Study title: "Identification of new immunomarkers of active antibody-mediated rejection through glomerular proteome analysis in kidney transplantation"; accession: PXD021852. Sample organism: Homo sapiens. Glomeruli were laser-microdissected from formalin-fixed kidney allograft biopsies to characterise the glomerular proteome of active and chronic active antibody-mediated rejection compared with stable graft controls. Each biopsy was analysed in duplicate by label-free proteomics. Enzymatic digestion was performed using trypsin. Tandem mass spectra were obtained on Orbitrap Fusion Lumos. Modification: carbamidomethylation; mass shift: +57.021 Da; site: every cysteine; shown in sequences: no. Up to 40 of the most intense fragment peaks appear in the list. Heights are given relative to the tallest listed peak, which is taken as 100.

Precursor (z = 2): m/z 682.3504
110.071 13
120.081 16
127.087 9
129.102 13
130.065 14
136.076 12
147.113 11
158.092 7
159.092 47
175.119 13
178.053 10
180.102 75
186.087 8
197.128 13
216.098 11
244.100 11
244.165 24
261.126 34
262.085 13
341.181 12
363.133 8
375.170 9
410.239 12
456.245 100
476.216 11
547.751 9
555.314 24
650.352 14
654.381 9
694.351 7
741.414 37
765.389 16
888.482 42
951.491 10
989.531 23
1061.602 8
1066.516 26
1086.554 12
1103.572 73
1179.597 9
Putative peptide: IM(ox)NTFSVVPS(fo)PK (strong)
Modified residues: oxidation on M2 and formylation on S10; Formula: C61H98N14O19S; Precursor mass error: +0.7 ppm; Explained intensity: 62%; Bond coverage: 9 of 11; Residues the ladder does not order: I1-M2, P9-S10
Fragment matches: 147.113 -> y1 | 244.165 -> y2 | 456.245 -> y4 | 555.314 -> y5 | 654.381 -> y6 | 741.414 -> y7 | 888.482 -> y8 | 989.531 -> y9 | 1103.572 -> y10 | 261.126 -> b2 | 375.170 -> b3 | 476.216 -> b4 | 129.102 -> y1-18 | 341.181 -> y3-18 | 1086.554 -> y10-17 | 197.128 -> b2-64 | 650.352 -> parent-64^2+ | 216.098 -> int. NT | 262.085 -> int. M(ox)N | 363.133 -> int. M(ox)NT | 120.081 -> immonium F